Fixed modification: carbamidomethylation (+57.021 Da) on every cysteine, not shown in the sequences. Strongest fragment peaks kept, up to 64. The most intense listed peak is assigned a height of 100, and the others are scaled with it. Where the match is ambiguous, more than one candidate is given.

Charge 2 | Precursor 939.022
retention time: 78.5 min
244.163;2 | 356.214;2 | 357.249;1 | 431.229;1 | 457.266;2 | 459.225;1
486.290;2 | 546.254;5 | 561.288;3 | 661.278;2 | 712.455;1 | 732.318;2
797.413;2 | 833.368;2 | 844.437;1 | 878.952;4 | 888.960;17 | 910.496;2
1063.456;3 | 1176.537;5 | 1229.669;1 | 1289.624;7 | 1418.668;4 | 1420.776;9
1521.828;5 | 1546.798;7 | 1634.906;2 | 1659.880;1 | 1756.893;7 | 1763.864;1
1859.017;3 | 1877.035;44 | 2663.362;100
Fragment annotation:
y5: 561.288
y7: 797.413
y8: 910.496
y13: 1420.776
y14: 1521.828
y15: 1634.906
b3: 356.214
b4: 457.266
precursor: 1877.035
Rank 1: LEITPLNSVIHVGEDLK 90%
Molecular formula: C84H141N21O27 | Calculated mass: 1876.0306 Da | Matched intensity: 27% | Bonds covered: 6 of 16 | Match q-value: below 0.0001

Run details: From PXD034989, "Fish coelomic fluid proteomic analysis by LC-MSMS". Digest: trypsin. Instrument for these spectra: timsTOF Pro.